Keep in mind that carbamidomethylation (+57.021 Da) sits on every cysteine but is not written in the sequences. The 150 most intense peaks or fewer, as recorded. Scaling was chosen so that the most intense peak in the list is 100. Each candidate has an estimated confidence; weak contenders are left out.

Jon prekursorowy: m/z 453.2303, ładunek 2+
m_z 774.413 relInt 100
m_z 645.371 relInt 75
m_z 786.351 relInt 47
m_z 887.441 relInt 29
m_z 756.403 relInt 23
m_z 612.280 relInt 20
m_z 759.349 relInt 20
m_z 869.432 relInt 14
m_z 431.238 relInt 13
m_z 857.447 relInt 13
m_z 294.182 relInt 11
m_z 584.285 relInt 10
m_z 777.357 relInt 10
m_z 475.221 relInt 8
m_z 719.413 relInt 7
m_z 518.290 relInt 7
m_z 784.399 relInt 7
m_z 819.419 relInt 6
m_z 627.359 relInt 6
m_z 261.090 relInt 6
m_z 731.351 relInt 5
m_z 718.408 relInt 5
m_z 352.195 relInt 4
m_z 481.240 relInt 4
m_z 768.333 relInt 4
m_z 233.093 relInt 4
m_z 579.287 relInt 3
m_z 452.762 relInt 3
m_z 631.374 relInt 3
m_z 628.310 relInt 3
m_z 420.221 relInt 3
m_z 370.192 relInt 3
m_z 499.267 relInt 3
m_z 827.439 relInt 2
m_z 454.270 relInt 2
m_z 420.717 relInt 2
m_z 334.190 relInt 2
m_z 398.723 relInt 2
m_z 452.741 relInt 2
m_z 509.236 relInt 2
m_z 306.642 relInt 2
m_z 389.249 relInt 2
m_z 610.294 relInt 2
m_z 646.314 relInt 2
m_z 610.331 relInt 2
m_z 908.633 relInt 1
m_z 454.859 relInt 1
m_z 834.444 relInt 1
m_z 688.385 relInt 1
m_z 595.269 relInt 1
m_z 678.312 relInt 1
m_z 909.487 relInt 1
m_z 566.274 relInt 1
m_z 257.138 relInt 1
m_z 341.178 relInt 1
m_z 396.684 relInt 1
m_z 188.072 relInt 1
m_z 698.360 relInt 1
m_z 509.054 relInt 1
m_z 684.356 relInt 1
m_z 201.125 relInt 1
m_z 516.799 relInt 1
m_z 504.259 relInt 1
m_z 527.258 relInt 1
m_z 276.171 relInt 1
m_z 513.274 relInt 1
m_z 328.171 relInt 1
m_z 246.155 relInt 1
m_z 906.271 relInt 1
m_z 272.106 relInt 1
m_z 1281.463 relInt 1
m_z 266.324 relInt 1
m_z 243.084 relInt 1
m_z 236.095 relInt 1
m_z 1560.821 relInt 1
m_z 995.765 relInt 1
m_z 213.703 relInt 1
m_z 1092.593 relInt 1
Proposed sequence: MEK[+86.0368]ANAR
ID confidence: 0.90
Mods: hydroxyisobutyrylation on K3 | Chemical formula: C36H64N12O13S | Error: +2.6 ppm | Explained intensity: 45% | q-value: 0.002 | Protein match: Myosin-10 (Myh10, Q61879) | Species: Mus musculus
Fragment assignments: 246.16 = y2 | 431.24 = y4 | 645.37 = y5 | 774.41 = y6 | 261.09 = b2 | 475.22 = b3 | 731.35 = b6 | 756.40 = y6-H2O | 243.08 = b2-H2O | 233.09 = a2

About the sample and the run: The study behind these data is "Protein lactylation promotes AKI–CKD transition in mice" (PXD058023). Source organism: Mus musculus. Protein digestion was performed with trypsin. Instrument = timsTOF Pro. The software merged each recognised isotope cluster into one peak at charge 1.